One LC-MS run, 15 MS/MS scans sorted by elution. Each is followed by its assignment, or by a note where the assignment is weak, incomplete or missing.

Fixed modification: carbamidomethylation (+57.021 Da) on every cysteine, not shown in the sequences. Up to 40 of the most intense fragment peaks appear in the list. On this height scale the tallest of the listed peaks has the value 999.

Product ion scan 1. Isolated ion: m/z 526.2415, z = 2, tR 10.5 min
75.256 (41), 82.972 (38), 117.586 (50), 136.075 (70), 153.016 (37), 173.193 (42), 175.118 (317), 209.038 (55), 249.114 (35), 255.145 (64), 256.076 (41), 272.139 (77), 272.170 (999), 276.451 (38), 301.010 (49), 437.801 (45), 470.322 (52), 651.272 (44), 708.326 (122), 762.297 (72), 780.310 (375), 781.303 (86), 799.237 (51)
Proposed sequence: ETYDRDPR, high, 90%
Calculated monoisotopic mass: 1050.4730 Da; Residues the ladder does not order: E1-D6
Assignments: imm Y (136.075) | y1 (175.118) | y2-NH3 (255.145) | y2 (272.170) | b6-H2O (762.297) | b6 (780.310)

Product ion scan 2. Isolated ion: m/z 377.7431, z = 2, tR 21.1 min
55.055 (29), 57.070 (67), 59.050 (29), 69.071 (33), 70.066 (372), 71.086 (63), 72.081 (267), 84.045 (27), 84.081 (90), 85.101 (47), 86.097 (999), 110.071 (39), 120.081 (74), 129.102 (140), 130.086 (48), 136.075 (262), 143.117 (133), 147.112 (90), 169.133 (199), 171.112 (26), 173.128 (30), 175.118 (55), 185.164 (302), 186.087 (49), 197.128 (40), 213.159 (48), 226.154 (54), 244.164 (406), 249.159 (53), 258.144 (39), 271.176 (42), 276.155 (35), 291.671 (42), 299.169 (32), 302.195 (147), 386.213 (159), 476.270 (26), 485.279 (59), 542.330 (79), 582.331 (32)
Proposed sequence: IVGGAIPK, high, 90%
Calculated monoisotopic mass: 753.4749 Da; Residues the ladder does not order: I1-V2, G3-I6
Assignments: imm P (70.066) | imm V (72.081) | imm K-NH3 (84.081) | imm L/I (86.097) | y1-H2O (129.102) | y1-NH3 (130.086) | y1 (147.112) | a2 (185.164) | internal GGA (186.087) | b2 (213.159) | y2-H2O (226.154) | y2 (244.164) | internal GGAI (299.169) | y6 (542.330)

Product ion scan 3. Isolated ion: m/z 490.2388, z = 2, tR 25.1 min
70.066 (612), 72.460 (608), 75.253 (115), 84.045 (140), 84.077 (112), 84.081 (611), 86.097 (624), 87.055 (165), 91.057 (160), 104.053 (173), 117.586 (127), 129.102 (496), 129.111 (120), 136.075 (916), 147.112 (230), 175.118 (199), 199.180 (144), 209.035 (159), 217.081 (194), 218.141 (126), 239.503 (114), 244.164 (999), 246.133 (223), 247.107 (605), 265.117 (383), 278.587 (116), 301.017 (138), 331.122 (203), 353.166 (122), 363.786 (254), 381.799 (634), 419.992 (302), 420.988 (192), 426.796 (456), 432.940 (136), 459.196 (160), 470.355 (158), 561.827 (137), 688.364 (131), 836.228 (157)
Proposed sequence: TMM(ox)VAWPK, moderate, 75%; alternatively TM(ox)MVAWPK, very low, 15%
Assignments, assuming the first: imm P (70.066) | imm K-NH3 (84.081) | imm M (104.053) | y1-H2O (129.102) | y1 (147.112) | y2 (244.164)

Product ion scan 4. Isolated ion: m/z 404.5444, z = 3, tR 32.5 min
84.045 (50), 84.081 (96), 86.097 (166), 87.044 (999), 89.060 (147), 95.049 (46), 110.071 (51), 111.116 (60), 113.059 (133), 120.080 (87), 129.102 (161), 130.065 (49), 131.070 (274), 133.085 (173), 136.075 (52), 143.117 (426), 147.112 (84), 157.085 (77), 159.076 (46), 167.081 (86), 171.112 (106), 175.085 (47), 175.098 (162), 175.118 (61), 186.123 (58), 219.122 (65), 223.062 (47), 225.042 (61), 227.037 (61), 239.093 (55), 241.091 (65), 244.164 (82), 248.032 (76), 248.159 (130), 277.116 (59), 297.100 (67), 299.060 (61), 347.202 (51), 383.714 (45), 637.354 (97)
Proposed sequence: EMGKPPAAWPK, high, 90%
Calculated monoisotopic mass: 1210.6169 Da; Residues the ladder does not order: E1-K4, P5-W9
Assignments: imm E-H2O (84.045) | imm K-NH3 (84.081) | y1-H2O (129.102) | y1 (147.112) | y2 (244.164) | y7^2 (383.714)

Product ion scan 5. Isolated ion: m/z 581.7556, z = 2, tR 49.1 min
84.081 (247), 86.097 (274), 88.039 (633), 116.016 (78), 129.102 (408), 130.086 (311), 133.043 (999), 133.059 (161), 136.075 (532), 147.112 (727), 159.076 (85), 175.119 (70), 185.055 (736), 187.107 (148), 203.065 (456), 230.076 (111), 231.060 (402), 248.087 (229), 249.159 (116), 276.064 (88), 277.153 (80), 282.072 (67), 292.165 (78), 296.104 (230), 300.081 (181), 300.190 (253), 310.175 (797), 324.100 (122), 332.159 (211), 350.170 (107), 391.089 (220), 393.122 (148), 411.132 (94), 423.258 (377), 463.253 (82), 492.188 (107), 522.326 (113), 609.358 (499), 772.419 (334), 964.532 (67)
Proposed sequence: DDCYSVLYK, very high, 99%
Calculated monoisotopic mass: 1161.5012 Da; Residues the ladder does not order: none
Assignments: imm K-NH3 (84.081) | imm L/I (86.097) | a1 (88.039) | y1-H2O (129.102) | y1-NH3 (130.086) | imm C(cam) (133.043) | imm Y (136.075) | y1 (147.112) | internal SV (187.107) | a2 (203.065) | b2 (231.060) | internal LY-CO (249.159) | internal DC (276.064) | internal LY (277.153) | y2-H2O (292.165) | internal CY-CO (296.104) | internal SVL (300.190) | y2 (310.175) | internal CY (324.100) | internal YSV-H2O (332.159) | internal YSV (350.170) | b3 (391.089) | internal CYS-H2O (393.122) | internal CYS (411.132) | y3 (423.258) | internal YSVL (463.253) | y4 (522.326) | y5 (609.358) | y6 (772.419)

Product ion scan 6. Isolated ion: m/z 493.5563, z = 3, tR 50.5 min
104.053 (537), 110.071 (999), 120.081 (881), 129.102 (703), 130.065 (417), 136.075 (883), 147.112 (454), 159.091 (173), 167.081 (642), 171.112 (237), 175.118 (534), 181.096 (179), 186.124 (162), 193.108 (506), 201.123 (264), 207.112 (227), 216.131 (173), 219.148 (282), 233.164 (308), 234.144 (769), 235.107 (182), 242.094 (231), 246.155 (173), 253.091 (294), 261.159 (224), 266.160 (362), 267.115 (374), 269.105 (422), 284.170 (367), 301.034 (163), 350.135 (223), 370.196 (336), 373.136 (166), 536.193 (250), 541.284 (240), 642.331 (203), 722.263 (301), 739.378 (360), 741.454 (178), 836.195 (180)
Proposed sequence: QMMYADPTAWHK, high, 90%
Calculated monoisotopic mass: 1477.6482 Da; Residues the ladder does not order: Q1-D6, A9-W10
Assignments: imm M (104.053) | imm H (110.071) | y1-H2O (129.102) | imm Y (136.075) | y1 (147.112) | imm W (159.091) | b2-H2O (242.094) | y2-H2O (266.160) | y2 (284.170) | internal YAD (350.135) | y6^2 (370.196) | b3-H2O (373.136) | b4-H2O (536.193) | y4 (541.284) | y5 (642.331) | b6-H2O (722.263) | y6 (739.378)

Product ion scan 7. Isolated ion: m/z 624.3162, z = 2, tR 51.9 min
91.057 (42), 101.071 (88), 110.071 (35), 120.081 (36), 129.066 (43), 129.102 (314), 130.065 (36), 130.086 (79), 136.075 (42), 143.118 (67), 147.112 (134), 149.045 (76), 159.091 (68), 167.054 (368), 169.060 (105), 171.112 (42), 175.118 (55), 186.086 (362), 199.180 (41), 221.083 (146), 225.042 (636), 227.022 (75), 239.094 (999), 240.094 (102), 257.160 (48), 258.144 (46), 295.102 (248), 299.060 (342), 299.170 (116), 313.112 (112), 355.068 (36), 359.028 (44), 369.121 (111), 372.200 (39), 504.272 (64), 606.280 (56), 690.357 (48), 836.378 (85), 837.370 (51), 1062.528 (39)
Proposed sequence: KGWWWSAAQK, high, 90%
Calculated monoisotopic mass: 1246.6247 Da; Residues the ladder does not order: K1-G2, S6-Q9
Assignments: imm Q (101.071) | y1-H2O (129.102) | y1-NH3 (130.086) | y1 (147.112) | imm W (159.091) | y2-H2O (257.160) | y2-NH3 (258.144) | b3 (372.200) | y5 (504.272) | y6 (690.357) | y8 (1062.528)

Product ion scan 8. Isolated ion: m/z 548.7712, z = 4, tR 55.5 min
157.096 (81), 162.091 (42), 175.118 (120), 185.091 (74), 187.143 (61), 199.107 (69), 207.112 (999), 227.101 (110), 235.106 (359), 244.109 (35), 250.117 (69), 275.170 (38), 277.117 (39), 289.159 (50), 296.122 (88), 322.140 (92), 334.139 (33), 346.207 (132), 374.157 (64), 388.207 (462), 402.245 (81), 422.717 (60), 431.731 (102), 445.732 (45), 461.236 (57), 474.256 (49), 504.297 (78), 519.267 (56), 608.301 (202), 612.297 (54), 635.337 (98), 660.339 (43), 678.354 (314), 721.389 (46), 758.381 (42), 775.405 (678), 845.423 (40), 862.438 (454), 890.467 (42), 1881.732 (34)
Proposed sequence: KHHAPYGVFEGM(ox)TIFDAGAK, high, 90%
Calculated monoisotopic mass: 2191.0521 Da; Residues the ladder does not order: K1-A4, P5-V8, E10-G11, M12-T13, G18-K20
Assignments: y3 (275.170) | y4 (346.207) | b8^2 (445.732) | y5 (461.236) | b4 (474.256) | b9^2 (519.267) | y6 (608.301) | b11^2 (612.297) | y7 (721.389) | b8 (890.467)
Likely also present: SFSPEFLNR [z=2] - y1 (175.118) | b2 (235.106) | y2 (289.159) | b3 (322.140) | y3 (402.245) | y5 (678.354) | y6 (775.405) | y7 (862.438)

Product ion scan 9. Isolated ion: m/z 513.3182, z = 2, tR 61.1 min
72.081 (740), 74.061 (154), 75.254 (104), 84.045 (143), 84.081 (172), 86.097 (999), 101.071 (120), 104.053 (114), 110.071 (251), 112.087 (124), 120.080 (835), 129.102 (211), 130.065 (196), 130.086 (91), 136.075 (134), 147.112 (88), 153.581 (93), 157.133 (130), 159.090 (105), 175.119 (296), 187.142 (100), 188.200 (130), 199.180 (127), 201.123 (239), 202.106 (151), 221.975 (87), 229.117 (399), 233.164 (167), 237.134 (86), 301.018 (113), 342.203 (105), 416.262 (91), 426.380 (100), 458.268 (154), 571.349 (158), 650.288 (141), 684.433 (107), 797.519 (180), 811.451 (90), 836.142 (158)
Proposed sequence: VELILPSVR, very high, 99%
Calculated monoisotopic mass: 1024.6281 Da; Residues the ladder does not order: V1-E2, P6-V8
Assignments: imm V (72.081) | imm E-H2O (84.045) | imm L/I (86.097) | imm R-NH3 (112.087) | y1 (175.119) | a2 (201.123) | b2 (229.117) | b3 (342.203) | y4 (458.268) | y5 (571.349) | y6 (684.433) | y7 (797.519)

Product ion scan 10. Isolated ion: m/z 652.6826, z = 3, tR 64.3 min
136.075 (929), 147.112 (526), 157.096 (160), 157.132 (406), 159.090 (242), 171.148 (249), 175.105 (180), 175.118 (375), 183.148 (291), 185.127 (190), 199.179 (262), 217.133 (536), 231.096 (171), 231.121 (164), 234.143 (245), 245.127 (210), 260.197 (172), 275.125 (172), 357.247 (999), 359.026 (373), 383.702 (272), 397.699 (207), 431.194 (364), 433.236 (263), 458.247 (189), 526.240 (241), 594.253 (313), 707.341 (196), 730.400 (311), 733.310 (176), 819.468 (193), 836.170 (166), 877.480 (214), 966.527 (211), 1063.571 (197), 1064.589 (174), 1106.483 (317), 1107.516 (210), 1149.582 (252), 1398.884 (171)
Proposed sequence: YDKHHLVPFGEYIPLK, high, 90%
Calculated monoisotopic mass: 1955.0305 Da; Residues the ladder does not order: Y1-L6, G10-I13
Assignments: imm Y (136.075) | y1 (147.112) | y2 (260.197) | y3 (357.247) | b6^2 (397.699) | internal PFGE (431.194) | b4-H2O (526.240) | internal PFGEY (594.253) | internal PFGEYI (707.341) | y7 (819.468) | y8 (966.527) | y9 (1063.571)

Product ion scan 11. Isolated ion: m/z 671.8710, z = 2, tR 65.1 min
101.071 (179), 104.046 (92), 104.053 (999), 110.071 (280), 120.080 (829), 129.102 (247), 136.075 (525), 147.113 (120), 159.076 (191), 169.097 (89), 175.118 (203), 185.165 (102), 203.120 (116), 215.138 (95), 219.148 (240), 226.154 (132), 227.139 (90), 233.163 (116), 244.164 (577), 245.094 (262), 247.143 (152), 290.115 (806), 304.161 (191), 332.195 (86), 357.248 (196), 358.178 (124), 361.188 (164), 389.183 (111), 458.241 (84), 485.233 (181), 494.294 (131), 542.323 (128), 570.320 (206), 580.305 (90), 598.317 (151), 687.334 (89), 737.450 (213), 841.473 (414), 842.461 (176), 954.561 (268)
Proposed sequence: TGMVLGLEGGALPK, very high, 99%
Calculated monoisotopic mass: 1341.7326 Da; Residues the ladder does not order: T1-G2, G6-E8, G9-A11
Assignments: imm M (104.053) | y1-H2O (129.102) | y1 (147.113) | b2 (159.076) | y2-H2O (226.154) | y2-NH3 (227.139) | y2 (244.164) | b3 (290.115) | y3 (357.248) | a4 (361.188) | b4 (389.183) | y6 (542.323) | y9 (841.473) | y10 (954.561)

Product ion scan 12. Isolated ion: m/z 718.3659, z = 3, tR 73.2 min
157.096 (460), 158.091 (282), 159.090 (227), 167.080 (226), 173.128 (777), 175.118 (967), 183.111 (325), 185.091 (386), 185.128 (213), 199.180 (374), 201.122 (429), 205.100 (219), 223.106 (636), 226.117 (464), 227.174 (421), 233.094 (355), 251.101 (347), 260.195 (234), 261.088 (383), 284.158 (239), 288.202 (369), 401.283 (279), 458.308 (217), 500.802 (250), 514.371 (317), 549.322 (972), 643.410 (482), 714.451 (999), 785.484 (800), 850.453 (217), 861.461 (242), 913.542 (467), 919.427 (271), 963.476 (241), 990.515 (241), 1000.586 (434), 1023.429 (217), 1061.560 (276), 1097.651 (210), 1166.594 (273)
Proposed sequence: VTTMDKGGEYGTQAAELLLR, very high, 99%
Calculated monoisotopic mass: 2152.0834 Da; Residues the ladder does not order: V1-T2, T3-E9, Y10-T12
Assignments: y1-NH3 (158.091) | a2 (173.128) | y1 (175.118) | b2-H2O (183.111) | internal LL-CO (199.180) | b2 (201.122) | internal TM-CO (205.100) | internal LL (227.174) | internal TM (233.094) | b3-H2O (284.158) | y2 (288.202) | y3 (401.283) | y4 (514.371) | y5 (643.410) | y6 (714.451) | y7 (785.484) | y8 (913.542) | b9 (919.427)

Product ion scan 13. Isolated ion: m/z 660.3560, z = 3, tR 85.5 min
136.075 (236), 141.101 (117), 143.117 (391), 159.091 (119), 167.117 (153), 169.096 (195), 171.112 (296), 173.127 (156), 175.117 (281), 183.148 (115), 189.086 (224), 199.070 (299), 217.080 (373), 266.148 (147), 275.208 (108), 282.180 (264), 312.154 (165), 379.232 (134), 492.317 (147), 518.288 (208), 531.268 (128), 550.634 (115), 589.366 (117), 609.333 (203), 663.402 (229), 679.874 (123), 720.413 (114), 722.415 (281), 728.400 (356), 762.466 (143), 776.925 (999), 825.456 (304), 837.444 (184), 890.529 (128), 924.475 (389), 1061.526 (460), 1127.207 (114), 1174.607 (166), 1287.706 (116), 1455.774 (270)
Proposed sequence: DTLPPPALLHSDLSLSFR, very high, 99%
Calculated monoisotopic mass: 1978.0524 Da; Residues the ladder does not order: D1-T2, S14-F17
Assignments: internal PA-CO (141.101) | internal PA (169.096) | y1 (175.117) | a2 (189.086) | b2-H2O (199.070) | b2 (217.080) | internal PPA (266.148) | internal PAL (282.180) | b3-H2O (312.154) | internal PPAL (379.232) | internal PPALL (492.317) | y9^2 (531.268) | y15^3 (550.634) | internal PPPALL (589.366) | y5 (609.333) | y12^2 (679.874) | y6 (722.415) | y13^2 (728.400) | y14^2 (776.925) | y15^2 (825.456) | y7 (837.444) | y8 (924.475) | y9 (1061.526) | y10 (1174.607) | y11 (1287.706) | y13 (1455.774)

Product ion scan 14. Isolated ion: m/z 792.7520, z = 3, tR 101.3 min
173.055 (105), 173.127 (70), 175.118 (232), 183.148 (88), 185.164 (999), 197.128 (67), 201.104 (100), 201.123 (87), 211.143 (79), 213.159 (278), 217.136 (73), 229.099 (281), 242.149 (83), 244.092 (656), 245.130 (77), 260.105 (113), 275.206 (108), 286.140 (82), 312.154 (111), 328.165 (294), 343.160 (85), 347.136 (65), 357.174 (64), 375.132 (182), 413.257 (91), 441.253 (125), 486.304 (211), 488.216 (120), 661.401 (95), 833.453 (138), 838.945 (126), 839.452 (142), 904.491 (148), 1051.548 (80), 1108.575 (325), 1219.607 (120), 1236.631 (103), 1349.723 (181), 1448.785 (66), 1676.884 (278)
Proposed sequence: VIDGAMLPMVLQGFAGDCLLKK, very high, 99%
Calculated monoisotopic mass: 2375.2415 Da; Residues the ladder does not order: V1-I2, D3-L7, P8-M9, G16-D17, C18-L20
Assignments: internal DG (173.055) | internal LP-CO (183.148) | a2 (185.164) | internal PM-CO (201.104) | internal LP (211.143) | b2 (213.159) | internal ML-CO (217.136) | internal PM (229.099) | internal LQ (242.149) | internal DGA (244.092) | internal ML (245.130) | internal GAM (260.105) | y2 (275.206) | internal IDG (286.140) | internal PMV (328.165) | internal IDGA (357.174) | internal DGAM (375.132) | internal LPMV (441.253) | y5 (661.401) | y7 (833.453) | y15^2 (838.945) | y15^2 isotope (839.452) | y8 (904.491) | y9 (1051.548) | y10 (1108.575) | y11-NH3 (1219.607) | y11 (1236.631) | y12 (1349.723) | y13 (1448.785) | y15 (1676.884)

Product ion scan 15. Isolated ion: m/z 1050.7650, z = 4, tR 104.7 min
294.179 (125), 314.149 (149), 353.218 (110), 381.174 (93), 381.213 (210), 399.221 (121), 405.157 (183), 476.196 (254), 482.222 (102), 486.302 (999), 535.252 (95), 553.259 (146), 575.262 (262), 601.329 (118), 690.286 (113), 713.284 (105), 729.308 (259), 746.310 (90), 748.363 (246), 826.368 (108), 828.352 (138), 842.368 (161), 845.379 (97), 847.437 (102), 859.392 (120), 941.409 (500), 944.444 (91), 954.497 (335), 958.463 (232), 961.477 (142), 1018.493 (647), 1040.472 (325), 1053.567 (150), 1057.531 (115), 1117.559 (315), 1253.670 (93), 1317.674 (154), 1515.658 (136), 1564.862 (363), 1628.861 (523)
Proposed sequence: AINNSDMLVVPDPATACLDPFCAVPTLSLVGNVM(ox)DPITR, high, 90%
Calculated monoisotopic mass: 4199.0411 Da; Residues the ladder does not order: A1-M7, P11-V24, P25-L27, S28-L29, P36-R39
Assignments: internal PDPA (381.174) | internal PTLS (399.221) | internal PFC (405.157) | internal PFCA (476.196) | internal PDPAT (482.222) | y4 (486.302) | internal PDPATA (553.259) | internal PFCAV (575.262) | y5 (601.329) | b7 (746.310) | y6 (748.363) | b8-NH3 (842.368) | y7 (847.437) | b8 (859.392) | y8-NH3 (944.444) | y9-CH4SO (954.497) | b9 (958.463) | y8 (961.477) | y9 (1018.493) | y10-CH4SO (1053.567) | b10 (1057.531) | y10 (1117.559) | y12 (1317.674) | y15-CH4SO (1564.862) | y15 (1628.861)

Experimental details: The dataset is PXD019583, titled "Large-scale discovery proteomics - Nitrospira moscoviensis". Taxon: Nitrospira moscoviensis. Recorded for this sample: run type: fraction series; strain: M-1; genome: NZ_CP011801.1; material: cells; medium: NOB mineral salts medium with nitrite; setting: membrane bioreactor, steady state; extract: soluble protein fraction, high pH reversed-phase fractionated; fraction: high pH fraction 8. The protease used was trypsin. The instrument used was Q Exactive.